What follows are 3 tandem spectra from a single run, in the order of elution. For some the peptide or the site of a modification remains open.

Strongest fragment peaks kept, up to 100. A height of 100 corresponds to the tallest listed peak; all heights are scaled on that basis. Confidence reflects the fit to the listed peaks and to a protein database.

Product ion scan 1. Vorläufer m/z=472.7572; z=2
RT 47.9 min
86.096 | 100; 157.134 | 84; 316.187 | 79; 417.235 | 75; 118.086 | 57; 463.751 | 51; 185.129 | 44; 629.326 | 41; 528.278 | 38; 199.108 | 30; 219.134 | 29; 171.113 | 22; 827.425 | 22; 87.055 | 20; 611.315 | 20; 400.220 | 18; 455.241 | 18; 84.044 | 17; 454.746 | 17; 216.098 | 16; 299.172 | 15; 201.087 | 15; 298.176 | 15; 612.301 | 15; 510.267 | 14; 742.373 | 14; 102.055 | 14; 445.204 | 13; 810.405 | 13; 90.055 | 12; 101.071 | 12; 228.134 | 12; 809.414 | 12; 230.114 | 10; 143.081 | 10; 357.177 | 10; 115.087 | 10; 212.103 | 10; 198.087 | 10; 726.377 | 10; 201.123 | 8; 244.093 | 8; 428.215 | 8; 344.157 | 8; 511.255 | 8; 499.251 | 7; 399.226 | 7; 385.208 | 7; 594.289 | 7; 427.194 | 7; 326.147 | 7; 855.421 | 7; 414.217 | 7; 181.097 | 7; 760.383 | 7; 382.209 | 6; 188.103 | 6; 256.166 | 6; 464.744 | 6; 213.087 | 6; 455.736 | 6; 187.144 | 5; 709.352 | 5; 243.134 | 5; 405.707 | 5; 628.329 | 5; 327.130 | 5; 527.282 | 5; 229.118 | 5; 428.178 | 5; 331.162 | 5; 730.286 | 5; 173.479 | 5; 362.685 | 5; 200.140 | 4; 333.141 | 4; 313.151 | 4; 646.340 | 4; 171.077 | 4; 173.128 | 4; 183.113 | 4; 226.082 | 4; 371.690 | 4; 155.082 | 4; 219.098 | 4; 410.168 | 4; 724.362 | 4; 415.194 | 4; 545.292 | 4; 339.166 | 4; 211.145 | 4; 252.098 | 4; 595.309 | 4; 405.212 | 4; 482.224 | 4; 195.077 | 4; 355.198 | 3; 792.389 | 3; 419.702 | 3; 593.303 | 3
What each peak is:
86.096 → immonium L/I
157.134 → a2
417.235 → y4
118.086 → y1
463.751 → parent-H2O 2+
185.129 → b2
528.278 → b5
171.113 → y2-H2O
827.425 → b8
87.055 → immonium N
400.220 → b4
84.044 → immonium E-H2O
216.098 → int(NT)
299.172 → b3
510.267 → b5-H2O
742.373 → y7-H2O
102.055 → immonium E
810.405 → b8-NH3
101.071 → immonium Q
228.134 → int(IN)
809.414 → b8-H2O
230.114 → int(TQ)
357.177 → int(QEV)
212.103 → int(TQ-H2O)
198.087 → int(NT-H2O)
201.123 → int(EV-CO)
428.215 → int(QEVA)
344.157 → int(NTQ)
511.255 → b5-NH3
399.226 → y4-H2O
326.147 → int(NTQ-H2O)
760.383 → y7
382.209 → b4-H2O
188.103 → int(NT-CO)
628.329 → y6-H2O
527.282 → y5-H2O
229.118 → int(EV)
200.140 → int(IN-CO)
646.340 → y6
545.292 → y5
339.166 → int(QEV-H2O)
First choice: AINTQEVAV
Match confidence: fairly confident, 90%
Error: +2.5 ppm | Cleavages seen: 5 of 8 | Organism: Homo sapiens
Another precursor seems to contribute: AAIENLNEA (2+, m/z 472.74): y1 90.055, b2 143.081, y2 219.098, b3 256.166, y3 333.141, b4 385.208, b5 499.251, b7 726.377, b8 855.421

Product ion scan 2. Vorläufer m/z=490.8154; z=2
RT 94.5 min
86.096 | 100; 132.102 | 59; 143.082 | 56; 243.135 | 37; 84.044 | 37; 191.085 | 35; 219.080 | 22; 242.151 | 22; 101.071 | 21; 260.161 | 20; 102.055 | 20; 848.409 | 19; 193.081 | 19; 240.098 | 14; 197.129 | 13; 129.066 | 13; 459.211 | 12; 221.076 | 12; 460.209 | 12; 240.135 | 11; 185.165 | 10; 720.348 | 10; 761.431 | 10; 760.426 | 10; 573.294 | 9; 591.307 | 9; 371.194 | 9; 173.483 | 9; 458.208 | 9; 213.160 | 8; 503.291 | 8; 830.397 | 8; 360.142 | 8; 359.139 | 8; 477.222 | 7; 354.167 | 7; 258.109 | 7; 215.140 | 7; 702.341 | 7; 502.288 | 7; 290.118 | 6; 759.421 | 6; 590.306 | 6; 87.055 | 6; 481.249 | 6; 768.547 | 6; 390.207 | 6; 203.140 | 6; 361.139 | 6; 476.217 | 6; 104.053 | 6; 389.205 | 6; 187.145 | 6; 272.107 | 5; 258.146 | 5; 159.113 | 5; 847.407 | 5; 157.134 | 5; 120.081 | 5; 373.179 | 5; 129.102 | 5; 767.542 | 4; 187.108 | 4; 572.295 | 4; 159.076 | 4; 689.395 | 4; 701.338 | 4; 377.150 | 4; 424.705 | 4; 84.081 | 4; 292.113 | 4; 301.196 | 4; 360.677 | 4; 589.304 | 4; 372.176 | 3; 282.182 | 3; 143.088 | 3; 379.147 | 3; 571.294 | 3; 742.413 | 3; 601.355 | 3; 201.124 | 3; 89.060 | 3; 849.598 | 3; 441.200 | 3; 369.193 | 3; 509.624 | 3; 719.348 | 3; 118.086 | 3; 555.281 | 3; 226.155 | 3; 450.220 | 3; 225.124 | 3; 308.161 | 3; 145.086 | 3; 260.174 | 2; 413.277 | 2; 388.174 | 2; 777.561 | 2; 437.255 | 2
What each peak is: no ion series assigned
First choice: not identified
A peptide near this m/z would explain some peaks: SMASVLEQL (2+, m/z 489.25): y1 132.102, b2 219.080, y2 260.161, b3 290.118, b4 377.150, y3 389.205, b5 476.217, y4 502.288, b6 589.304, y5 601.355, y7 759.421

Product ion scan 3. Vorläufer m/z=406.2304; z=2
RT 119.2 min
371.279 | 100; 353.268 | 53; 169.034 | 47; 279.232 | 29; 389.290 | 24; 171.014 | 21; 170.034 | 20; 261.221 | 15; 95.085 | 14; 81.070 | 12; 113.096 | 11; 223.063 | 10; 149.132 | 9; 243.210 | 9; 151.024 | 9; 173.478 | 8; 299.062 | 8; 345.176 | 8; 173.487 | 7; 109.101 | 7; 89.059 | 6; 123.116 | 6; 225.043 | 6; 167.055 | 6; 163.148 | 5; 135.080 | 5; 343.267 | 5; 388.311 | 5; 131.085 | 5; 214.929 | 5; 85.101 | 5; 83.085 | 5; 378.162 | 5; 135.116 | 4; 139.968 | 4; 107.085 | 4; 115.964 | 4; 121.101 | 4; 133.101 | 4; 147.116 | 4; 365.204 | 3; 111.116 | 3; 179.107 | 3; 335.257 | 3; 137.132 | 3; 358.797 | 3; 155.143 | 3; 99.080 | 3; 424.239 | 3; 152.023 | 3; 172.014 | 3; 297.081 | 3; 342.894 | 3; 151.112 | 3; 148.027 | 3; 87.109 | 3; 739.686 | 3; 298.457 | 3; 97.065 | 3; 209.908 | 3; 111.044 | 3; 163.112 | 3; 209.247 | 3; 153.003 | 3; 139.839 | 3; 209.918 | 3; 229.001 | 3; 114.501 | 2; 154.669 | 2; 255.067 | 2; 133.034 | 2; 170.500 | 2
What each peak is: no ion series assigned
First choice: none found

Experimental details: The sample was taken from Homo sapiens. Recorded for this sample: run type: fraction series; strain: SK-N-MC expressing HLA-A*02:01; material: cells; health: Ewing sarcoma; treatment: interferon gamma; dose: 100 IU/mL; time: 24 h; extract: HLA class I peptides (bb7.2 immunoprecipitation); fraction: 2. The peptides went into the measurement without being digested by a protease. Which instrument and fragmentation? Orbitrap Fusion and HCD.